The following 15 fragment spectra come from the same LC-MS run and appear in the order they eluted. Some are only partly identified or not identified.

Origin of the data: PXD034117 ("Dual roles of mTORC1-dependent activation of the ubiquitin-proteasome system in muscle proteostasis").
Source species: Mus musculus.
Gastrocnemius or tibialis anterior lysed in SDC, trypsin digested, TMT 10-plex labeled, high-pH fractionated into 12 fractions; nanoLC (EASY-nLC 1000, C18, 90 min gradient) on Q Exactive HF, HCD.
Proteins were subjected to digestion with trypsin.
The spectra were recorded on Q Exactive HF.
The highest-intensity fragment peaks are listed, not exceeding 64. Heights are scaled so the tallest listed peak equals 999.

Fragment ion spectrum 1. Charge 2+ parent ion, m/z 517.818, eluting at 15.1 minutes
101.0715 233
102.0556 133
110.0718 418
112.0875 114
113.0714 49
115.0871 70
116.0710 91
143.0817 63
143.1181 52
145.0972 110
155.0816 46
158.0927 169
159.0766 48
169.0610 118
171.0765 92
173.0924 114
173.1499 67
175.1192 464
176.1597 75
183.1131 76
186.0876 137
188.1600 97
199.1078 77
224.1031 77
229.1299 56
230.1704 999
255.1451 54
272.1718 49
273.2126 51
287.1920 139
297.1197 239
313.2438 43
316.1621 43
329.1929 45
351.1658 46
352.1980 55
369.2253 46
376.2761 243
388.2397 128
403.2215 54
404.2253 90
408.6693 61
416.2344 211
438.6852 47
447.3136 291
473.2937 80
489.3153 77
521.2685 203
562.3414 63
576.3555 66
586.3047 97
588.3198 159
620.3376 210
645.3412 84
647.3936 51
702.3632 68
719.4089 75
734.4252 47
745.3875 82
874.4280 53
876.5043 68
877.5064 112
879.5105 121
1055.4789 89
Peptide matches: none found
Measured neutral mass: 1033.621 Da

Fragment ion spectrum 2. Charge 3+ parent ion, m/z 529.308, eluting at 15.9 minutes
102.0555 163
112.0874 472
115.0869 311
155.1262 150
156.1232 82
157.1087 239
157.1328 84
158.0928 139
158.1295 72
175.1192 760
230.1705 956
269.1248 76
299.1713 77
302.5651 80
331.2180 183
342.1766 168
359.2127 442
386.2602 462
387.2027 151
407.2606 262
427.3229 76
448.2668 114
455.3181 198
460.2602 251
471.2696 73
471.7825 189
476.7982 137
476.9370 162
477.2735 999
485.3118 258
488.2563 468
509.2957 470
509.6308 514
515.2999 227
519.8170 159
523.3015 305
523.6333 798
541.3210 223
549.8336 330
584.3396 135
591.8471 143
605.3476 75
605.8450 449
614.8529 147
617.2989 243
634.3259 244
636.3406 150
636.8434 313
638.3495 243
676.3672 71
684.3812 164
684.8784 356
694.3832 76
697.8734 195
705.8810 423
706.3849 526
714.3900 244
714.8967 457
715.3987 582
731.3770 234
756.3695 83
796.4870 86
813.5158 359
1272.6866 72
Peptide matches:
1) [TMT6plex]-EEERPK[TMT6plex]PSR [leaning, 80%]
Measured neutral mass: 1584.902 Da
Interpreted peaks: 102.0555 (immonium E), 112.0874 (immonium R-NH3), 157.1087 (y1-H2O), 158.0928 (y1-NH3), 175.1192 (y1), 230.1705 (cleaved tag), 331.2180 (a1), 342.1766 (y3-NH3), 359.2127 (b1), 387.2027 (b4 2+), 407.2606 (y5 2+), 460.2602 (a2), 476.7982 (y6-NH3 2+), 485.3118 (y6 2+), 488.2563 (b2), 523.3015 (precursor-H2O 3+), 523.6333 (precursor-NH3 3+), 541.3210 (y7-NH3 2+), 549.8336 (y7 2+), 605.8450 (b6-NH3 2+), 617.2989 (b3), 756.3695 (b4-NH3), 796.4870 (y5-NH3), 813.5158 (y5)

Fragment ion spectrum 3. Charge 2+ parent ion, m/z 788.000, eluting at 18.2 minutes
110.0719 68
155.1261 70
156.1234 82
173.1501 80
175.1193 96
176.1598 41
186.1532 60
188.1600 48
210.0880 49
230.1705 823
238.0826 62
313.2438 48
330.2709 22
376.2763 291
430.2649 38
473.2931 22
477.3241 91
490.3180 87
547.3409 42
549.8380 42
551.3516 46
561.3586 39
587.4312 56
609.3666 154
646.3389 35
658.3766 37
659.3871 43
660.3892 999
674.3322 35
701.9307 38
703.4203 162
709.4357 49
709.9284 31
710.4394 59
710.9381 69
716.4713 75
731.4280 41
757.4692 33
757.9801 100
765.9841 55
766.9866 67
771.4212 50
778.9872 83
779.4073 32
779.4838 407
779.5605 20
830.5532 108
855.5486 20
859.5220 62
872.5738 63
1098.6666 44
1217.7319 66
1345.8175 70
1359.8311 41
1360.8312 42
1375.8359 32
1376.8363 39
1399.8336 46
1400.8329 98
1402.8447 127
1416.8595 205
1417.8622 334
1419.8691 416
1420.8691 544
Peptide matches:
1) [TMT6plex]-K[TMT6plex]ERPETK[TMT6plex] [tentative, 60%]
Measured neutral mass: 1573.985 Da
Interpreted peaks: 230.1705 (cleaved tag), 376.2763 (y1), 430.2649 (y5 2+), 477.3241 (y2), 549.8380 (b5 2+), 587.4312 (b1), 703.4203 (y4), 716.4713 (b2), 778.9872 (precursor-H2O 2+), 779.4838 (precursor-NH3 2+), 855.5486 (b3-NH3), 859.5220 (y5), 872.5738 (b3), 1098.6666 (b5)

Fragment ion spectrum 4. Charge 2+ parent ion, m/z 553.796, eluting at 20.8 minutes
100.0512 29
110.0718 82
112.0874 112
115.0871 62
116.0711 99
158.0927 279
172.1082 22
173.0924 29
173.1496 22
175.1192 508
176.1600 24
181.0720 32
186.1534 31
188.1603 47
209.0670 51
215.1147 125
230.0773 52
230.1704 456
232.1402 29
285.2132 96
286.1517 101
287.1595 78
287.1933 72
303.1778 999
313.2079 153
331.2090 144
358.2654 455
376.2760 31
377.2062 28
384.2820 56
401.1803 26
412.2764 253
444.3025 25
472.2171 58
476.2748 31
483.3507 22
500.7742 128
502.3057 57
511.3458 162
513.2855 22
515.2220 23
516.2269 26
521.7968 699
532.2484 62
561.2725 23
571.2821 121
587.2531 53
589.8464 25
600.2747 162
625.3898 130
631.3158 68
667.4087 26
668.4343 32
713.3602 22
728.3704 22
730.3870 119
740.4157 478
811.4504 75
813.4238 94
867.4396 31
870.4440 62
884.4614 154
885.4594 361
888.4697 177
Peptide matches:
1) [TMT6plex]-M[Oxidation]VDVGGQR [doubtful, 20%]
2) [TMT6plex]-M[Oxidation]QGLEQR [doubtful, 10%]
More than one peptide fits the precursor and some of the fragments.
Measured neutral mass: 1105.577 Da
Interpreted peaks for the leading candidate: 112.0874 (immonium R-NH3), 158.0927 (y1-NH3), 175.1192 (y1), 230.1704 (cleaved tag), 286.1517 (y2-NH3), 303.1778 (y2), 377.2062 (b1), 412.2764 (b2-CH4SO), 476.2748 (b2), 521.7968 (precursor-CH4SO 2+), 631.3158 (y6), 713.3602 (y7-NH3), 730.3870 (y7), 740.4157 (b6-CH4SO)

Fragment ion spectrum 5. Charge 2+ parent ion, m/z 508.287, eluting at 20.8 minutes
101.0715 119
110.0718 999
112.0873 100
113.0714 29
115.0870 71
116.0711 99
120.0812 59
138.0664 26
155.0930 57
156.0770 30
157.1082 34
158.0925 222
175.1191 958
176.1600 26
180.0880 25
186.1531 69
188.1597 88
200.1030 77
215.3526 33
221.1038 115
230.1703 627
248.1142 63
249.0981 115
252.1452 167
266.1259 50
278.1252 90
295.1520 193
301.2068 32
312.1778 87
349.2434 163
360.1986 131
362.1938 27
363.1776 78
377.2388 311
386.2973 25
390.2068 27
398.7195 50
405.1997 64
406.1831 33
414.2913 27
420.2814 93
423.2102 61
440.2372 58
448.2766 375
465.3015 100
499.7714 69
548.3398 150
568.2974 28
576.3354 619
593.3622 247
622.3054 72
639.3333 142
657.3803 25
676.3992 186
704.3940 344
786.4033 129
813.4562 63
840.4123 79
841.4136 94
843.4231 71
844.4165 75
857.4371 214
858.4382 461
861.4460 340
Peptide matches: unknown
Measured neutral mass: 1014.559 Da

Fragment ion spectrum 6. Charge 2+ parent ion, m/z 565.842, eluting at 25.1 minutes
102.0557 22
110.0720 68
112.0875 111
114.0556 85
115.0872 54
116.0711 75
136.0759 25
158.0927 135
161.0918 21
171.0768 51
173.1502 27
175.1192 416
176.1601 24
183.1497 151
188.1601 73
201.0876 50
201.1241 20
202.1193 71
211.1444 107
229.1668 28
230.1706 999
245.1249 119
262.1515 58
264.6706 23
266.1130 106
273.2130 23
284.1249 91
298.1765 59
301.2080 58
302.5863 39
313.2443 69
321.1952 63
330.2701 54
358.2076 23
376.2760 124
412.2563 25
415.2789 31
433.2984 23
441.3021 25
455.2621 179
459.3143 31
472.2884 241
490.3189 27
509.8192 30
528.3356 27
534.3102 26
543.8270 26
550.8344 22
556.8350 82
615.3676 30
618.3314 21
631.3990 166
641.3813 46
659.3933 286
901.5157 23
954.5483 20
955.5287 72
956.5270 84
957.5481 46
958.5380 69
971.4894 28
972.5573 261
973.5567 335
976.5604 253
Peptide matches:
1) [Acetyl]-ASTK[TMT6plex]PLSR [fairly confident, 85%]
Monoisotopic mass: 1129.6658 Da; Matched intensity: 54%; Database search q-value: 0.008; Taxon: Mus musculus; Measured neutral mass: 1129.669 Da; Stretches of unproven order: P5-L6
Interpreted peaks: 112.0875 (immonium R-NH3), 114.0556 (b1), 158.0927 (y1-NH3), 175.1192 (y1), 201.0876 (b2), 230.1706 (cleaved tag), 245.1249 (y2-NH3), 262.1515 (y2), 284.1249 (b3-H2O), 298.1765 (internal PLS), 321.1952 (b4-H2O 2+), 358.2076 (y3-NH3), 415.2789 (y5 2+), 455.2621 (y4-NH3), 472.2884 (y4), 556.8350 (precursor-H2O 2+), 631.3990 (a4), 641.3813 (b4-H2O), 659.3933 (b4)

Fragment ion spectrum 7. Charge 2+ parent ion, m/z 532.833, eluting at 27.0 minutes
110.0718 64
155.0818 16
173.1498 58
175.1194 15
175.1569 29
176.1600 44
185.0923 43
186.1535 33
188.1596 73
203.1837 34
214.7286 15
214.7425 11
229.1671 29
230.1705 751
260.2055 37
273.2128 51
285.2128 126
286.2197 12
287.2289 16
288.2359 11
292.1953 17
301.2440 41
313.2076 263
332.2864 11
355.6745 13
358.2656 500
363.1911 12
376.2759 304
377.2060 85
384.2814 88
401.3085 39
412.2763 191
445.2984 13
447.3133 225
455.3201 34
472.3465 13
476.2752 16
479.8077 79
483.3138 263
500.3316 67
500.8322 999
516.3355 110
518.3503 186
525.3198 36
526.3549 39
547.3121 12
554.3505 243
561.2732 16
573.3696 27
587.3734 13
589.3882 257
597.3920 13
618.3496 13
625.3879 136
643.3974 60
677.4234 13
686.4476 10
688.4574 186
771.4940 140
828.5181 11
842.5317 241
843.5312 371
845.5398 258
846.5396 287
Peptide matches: unassigned
Measured neutral mass: 1063.651 Da

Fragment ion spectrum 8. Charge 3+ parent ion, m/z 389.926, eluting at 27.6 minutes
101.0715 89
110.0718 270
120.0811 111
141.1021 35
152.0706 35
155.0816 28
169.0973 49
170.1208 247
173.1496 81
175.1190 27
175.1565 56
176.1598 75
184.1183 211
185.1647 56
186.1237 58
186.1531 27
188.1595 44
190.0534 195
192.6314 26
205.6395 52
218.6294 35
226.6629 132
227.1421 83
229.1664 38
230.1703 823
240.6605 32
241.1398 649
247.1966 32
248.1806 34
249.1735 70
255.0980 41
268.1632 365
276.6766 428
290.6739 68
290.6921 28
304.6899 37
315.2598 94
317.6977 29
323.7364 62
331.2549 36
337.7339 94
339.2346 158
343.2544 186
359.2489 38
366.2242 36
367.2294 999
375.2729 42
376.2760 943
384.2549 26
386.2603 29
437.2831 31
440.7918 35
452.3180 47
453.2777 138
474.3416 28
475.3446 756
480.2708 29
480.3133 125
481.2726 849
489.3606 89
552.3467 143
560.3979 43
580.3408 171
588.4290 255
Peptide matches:
1) [TMT6plex]-GVHGLVK[TMT6plex] [tentative, 45%]
Measured neutral mass: 1166.756 Da
Interpreted peaks: 110.0718 (immonium H), 230.1703 (cleaved tag), 290.6739 (b4 2+), 359.2489 (y1-NH3), 376.2760 (y1), 386.2603 (b2), 475.3446 (y2), 552.3467 (a4), 580.3408 (b4), 588.4290 (y3)

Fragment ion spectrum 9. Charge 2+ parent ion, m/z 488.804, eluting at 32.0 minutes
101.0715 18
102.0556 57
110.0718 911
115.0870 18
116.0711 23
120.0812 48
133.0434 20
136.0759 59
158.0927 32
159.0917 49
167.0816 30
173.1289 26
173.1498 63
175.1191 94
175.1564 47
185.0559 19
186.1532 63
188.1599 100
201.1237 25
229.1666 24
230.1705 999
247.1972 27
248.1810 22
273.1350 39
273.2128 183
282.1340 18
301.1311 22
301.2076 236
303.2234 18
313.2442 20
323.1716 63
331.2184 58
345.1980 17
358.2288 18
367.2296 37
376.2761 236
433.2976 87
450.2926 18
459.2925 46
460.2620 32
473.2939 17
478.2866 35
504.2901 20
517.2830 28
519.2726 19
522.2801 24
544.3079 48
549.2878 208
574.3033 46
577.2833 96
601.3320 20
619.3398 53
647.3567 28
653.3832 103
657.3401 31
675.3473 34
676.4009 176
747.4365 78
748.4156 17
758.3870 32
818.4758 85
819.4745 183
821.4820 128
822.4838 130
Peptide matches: unidentified
Measured neutral mass: 975.593 Da

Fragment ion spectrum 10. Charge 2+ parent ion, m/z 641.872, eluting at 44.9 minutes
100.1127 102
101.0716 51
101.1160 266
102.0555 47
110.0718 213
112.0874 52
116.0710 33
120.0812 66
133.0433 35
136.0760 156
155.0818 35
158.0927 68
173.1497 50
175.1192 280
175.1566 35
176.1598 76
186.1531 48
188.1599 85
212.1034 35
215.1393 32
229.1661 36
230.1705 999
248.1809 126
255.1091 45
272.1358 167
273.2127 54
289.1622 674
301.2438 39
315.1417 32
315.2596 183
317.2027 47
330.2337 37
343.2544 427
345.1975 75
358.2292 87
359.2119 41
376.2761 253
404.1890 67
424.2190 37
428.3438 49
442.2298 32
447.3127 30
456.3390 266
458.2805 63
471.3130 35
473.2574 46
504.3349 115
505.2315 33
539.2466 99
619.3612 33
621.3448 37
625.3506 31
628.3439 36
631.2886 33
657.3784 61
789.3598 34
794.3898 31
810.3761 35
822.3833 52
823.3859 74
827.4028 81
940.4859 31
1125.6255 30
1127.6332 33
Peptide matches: unidentified
Measured neutral mass: 1281.729 Da

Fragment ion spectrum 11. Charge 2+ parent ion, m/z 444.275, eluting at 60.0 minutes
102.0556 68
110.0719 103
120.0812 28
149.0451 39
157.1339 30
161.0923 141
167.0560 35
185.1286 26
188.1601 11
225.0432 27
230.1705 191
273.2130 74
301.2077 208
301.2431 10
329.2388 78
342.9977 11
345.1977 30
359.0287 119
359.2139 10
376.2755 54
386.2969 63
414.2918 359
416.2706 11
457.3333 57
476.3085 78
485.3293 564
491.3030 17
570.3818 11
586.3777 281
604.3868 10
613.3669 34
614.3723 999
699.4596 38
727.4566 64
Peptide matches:
1) [TMT6plex]-ALAELAA [tentative, 45%]
Measured neutral mass: 886.535 Da
Interpreted peaks: 102.0556 (immonium E), 157.1339 (internal LA-CO), 161.0923 (y2), 185.1286 (internal LA), 230.1705 (cleaved tag), 273.2130 (a1), 301.2077 (b1), 386.2969 (a2), 414.2918 (b2), 457.3333 (a3), 485.3293 (b3), 586.3777 (a4), 614.3723 (b4), 699.4596 (a5), 727.4566 (b5)

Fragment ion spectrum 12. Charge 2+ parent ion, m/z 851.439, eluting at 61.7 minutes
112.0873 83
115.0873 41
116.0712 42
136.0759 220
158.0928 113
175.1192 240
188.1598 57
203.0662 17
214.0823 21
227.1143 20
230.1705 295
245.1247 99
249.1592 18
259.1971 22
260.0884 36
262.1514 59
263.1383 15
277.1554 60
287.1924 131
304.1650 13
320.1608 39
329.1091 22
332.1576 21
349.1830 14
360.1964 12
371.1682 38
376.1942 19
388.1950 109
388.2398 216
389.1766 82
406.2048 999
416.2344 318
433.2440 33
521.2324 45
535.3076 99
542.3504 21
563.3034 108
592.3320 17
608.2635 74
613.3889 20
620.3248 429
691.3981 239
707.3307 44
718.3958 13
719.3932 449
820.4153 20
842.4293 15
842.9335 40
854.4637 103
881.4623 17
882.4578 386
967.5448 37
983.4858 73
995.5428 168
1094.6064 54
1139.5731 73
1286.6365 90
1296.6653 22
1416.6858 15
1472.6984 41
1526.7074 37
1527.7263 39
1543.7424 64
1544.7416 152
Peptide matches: not identified
Measured neutral mass: 1700.863 Da

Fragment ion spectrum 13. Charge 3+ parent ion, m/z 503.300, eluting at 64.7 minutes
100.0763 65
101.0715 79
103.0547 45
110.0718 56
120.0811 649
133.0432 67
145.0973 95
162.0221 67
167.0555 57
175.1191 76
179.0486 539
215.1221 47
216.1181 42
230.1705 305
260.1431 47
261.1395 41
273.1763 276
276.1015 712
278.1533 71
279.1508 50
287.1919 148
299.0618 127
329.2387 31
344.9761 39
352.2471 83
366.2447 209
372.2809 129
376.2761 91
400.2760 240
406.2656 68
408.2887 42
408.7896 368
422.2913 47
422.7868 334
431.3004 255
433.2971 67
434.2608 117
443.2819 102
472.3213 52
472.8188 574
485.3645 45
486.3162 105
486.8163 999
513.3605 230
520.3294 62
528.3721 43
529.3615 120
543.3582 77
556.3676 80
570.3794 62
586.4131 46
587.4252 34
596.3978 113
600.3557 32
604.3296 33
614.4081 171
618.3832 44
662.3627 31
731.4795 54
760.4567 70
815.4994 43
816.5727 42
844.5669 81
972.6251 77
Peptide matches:
1) [TMT6plex]-VNIFGVESGK[TMT6plex] [doubtful, 30%]
Measured neutral mass: 1506.878 Da
Interpreted peaks: 120.0811 (immonium F), 230.1705 (cleaved tag), 329.2387 (b1), 376.2761 (y1), 433.2971 (y2), 443.2819 (b2), 520.3294 (y3), 528.3721 (a3), 556.3676 (b3), 760.4567 (b5)

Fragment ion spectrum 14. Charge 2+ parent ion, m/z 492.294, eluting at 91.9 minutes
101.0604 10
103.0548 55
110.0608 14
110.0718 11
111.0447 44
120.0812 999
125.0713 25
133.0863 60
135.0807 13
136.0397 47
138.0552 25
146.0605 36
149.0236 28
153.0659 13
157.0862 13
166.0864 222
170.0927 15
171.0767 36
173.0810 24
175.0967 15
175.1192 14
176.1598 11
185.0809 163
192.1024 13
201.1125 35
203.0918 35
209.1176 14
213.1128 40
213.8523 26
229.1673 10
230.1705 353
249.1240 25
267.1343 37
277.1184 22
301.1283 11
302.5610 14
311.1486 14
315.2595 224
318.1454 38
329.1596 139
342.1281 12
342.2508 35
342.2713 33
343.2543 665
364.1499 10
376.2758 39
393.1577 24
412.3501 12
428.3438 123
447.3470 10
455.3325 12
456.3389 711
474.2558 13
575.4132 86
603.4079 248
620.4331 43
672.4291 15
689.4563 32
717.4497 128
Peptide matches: no peptide assigned
Measured neutral mass: 982.573 Da

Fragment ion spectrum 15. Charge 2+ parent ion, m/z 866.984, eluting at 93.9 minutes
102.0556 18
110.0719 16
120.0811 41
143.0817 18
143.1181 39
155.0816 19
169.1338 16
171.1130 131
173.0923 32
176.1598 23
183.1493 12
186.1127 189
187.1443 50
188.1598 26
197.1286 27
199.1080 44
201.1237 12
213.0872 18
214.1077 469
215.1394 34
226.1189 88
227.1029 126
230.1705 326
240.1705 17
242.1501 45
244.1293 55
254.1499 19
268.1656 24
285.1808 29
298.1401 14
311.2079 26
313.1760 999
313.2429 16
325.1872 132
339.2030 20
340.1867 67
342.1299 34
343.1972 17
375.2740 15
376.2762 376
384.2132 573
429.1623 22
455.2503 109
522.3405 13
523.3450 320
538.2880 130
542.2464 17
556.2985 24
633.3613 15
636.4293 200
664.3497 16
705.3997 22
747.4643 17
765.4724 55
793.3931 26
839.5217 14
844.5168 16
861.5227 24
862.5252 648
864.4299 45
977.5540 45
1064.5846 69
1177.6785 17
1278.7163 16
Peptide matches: no peptide assigned
Measured neutral mass: 1731.953 Da